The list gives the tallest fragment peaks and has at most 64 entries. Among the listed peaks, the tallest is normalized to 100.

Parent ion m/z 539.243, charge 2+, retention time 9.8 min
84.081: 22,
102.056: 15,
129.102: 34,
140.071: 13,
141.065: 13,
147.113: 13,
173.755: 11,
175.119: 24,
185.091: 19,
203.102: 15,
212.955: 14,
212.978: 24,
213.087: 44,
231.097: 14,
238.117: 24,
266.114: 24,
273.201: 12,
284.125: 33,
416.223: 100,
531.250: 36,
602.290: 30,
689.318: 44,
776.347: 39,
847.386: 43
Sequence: ETASSAN(deam)GPSR, probability 0.99
Mods: deamidation on N7
Formula: C41H68N14O20
Explained intensity: 69%
Backbone bonds with an ion: 7 of 10
Species: Bos taurus
Precursor neutral mass: 1076.471 Da
Order not shown by the fragments: E1-T2, G8-S10
Interpreted peaks:
416.223,y4
689.318,y7
213.087,b2-H2O
847.386,y9
776.347,y8
531.250,y5
284.125,b3-H2O
602.290,y6
175.119,y1
185.091,int PS
203.102,a2
102.056,a1
231.097,b2

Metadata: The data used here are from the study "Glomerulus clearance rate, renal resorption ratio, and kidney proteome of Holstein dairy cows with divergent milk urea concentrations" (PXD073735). Organism of origin: Bos taurus. Sample details: strain: German Holstein; material: kidney cortex and medulla; medium: total mixed ration, 15% crude protein. The peptides come from proteins digested with trypsin. Spectra from Q Exactive HF.